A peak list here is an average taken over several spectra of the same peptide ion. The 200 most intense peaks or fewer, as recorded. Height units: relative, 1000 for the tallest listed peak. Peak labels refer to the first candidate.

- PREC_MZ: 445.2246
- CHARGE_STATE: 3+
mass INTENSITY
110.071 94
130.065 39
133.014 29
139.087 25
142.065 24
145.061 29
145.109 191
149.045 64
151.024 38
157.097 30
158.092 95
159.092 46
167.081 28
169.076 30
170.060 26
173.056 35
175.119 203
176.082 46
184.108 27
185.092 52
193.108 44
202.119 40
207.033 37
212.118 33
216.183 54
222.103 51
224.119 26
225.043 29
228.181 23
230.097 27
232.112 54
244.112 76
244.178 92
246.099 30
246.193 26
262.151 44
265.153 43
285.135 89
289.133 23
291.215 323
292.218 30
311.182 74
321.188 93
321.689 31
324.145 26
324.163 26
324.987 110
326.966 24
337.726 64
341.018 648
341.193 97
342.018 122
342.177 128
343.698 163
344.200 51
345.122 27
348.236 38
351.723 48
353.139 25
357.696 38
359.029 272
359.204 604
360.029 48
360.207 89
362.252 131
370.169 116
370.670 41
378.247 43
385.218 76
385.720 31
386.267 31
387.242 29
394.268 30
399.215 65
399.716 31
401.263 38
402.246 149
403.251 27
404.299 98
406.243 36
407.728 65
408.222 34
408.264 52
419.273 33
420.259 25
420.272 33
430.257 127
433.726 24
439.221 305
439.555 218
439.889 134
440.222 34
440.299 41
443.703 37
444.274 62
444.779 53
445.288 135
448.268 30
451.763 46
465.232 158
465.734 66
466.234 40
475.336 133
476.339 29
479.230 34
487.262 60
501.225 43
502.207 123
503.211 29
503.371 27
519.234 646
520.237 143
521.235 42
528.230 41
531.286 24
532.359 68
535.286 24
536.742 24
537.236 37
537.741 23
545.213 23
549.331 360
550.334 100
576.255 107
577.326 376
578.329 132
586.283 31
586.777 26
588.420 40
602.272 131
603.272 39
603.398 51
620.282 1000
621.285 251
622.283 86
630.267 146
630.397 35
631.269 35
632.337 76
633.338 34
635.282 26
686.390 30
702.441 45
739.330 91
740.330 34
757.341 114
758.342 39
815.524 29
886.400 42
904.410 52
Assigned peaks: 110.071 is immonium H | 145.109 is intact tag | 157.097 is int(PS-CO) | 158.092 is y1-NH3 | 159.092 is immonium W | 167.081 is int(PS-H2O) | 175.119 is y1 | 185.092 is int(PS) | 216.183 is a1 | 244.178 is b1 | 262.151 is y2 | 285.135 is int(FH) | 341.193 is y3-H2O | 342.177 is y3-NH3 | 345.122 is int(C[Carbamidomethyl]PS) | 357.696 is b4^2 | 359.204 is y3 | 360.207 is y3 13C | 370.169 is y6-H2O^2 | 370.670 is y6-H2O^2 13C | 399.215 is b5-H2O^2 | 399.716 is b5-H2O^2 13C | 408.222 is b5^2 | 430.257 is b2 | 439.221 is parent-H2O^3 | 439.555 is parent-H2O^3 13C | 439.889 is parent-H2O^3 13C2 | 440.222 is parent-H2O^3 13C3 | 479.230 is b6-H2O^2 | 501.225 is y4-H2O | 502.207 is y4-NH3 | 503.211 is y4-NH3 13C | 519.234 is y4 | 520.237 is y4 13C | 521.235 is y4 13C2 | 537.236 is y8-NH3^2 | 537.741 is y8-NH3^2 13C | 549.331 is a3 | 550.334 is a3 13C | 577.326 is b3 | 578.329 is b3 13C | 602.272 is y5-H2O | 603.272 is y5-H2O 13C | 620.282 is y5 | 621.285 is y5 13C | 622.283 is y5 13C2 | 739.330 is y6-H2O | 740.330 is y6-H2O 13C | 757.341 is y6 | 758.342 is y6 13C | 886.400 is y7-H2O | 904.410 is y7
Matches:
  [iTRAQ4plex]-VWFHTC[Carbamidomethyl]PSR - very strong, 99%
Calculated mass: 1332.6519 Da
Cleavages seen: 8 of 8
Order taken from the database: none

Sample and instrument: Material from Plasmodium falciparum was analysed. Fragmentation mode: HCD.